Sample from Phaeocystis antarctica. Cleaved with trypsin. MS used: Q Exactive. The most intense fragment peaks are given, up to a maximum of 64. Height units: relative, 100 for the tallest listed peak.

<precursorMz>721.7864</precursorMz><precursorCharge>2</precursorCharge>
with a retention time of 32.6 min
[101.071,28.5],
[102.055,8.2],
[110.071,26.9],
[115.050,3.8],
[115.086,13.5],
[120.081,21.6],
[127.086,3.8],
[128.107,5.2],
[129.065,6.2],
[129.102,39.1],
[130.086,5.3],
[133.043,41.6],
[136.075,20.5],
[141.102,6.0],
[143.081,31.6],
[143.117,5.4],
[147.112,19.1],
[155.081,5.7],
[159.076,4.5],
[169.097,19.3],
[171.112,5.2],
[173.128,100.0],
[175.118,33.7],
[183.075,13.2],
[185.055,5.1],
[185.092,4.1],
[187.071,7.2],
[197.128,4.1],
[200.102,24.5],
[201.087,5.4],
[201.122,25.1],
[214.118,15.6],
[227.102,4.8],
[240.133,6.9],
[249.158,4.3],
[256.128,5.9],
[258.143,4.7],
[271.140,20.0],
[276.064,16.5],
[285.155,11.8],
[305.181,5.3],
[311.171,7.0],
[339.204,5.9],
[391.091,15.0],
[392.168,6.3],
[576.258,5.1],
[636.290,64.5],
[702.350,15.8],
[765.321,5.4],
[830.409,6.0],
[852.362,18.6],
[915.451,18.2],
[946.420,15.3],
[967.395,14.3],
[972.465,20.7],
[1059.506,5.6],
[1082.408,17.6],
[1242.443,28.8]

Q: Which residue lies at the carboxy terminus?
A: Residue: arginine (R).

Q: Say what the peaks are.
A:
175.118,y1
392.168,y3
636.290,y5
765.321,y6
852.362,y7
967.395,y8
1082.408,y9
1242.443,y10
201.122,b2
173.128,a2
391.091,internal C[Carbamidomethyl]DD
102.055,imm(E)
120.081,imm(F)
133.043,imm(C(cam))

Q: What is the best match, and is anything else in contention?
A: TVC[Carbamidomethyl]DDSEPFGC[Carbamidomethyl]R
Probability correct: 0.99

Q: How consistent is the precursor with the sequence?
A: The mass error is -1.4 ppm, as the calculated m/z is 721.7874.

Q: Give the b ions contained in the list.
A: b2.

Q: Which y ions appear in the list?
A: y1, y3, y5, y6, y7, y8, y9 and y10.